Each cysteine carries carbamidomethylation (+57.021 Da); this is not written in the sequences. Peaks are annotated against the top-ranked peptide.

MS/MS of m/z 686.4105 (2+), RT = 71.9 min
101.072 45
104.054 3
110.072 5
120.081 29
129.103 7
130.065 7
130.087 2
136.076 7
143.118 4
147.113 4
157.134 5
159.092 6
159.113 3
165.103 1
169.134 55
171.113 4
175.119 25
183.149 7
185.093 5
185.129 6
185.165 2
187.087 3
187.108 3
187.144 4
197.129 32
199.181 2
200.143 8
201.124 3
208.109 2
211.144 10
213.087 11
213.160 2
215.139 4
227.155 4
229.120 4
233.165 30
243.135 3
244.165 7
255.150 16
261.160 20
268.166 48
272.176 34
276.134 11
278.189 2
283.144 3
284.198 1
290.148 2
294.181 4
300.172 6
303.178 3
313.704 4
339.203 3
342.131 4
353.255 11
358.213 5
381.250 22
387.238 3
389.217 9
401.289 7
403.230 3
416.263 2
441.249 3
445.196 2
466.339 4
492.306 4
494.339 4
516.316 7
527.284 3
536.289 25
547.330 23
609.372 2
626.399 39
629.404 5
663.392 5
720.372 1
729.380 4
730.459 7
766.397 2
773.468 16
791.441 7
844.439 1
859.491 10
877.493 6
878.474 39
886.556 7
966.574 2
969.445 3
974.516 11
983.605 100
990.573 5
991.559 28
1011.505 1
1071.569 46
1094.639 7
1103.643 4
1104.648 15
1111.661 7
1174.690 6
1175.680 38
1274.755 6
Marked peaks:
175.119  y1 +R
303.178  y2 +Q
416.263  y3 +I
626.399  y5 +PL
313.704  y5++
773.468  y6 +F
387.238  y6++
886.556  y7 +L
983.605  y8 +P
492.306  y8++
1111.661  y9 +Q
261.160  b2 +LF
389.217  b3 +Q
609.372  y5-NH3
966.574  y8-NH3
1094.639  y9-NH3
233.165  a2
339.203  internal QPL
358.213  internal PLF
101.072  Imm-Q
120.081  Imm-F
Ranked matches: {"LFQPLFPLIQR": "99%"}
Elemental formula: C68H106N16O14; Calculated mass: 1370.8074 Da; Mass error: -0.7 ppm; Explained intensity: 33%; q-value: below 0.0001; Protein: Poly(A) polymerase I (pcnB, A0A6L9JUY3); Residues: 328-338; Taxon: Photorhabdus laumondii; Order taken from the database: L1-F2, P7-L8

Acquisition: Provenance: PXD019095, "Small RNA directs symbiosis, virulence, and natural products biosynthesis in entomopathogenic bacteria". The sample analysed here came from Photorhabdus laumondii. The digestion used trypsin. Instrument used: Q Exactive.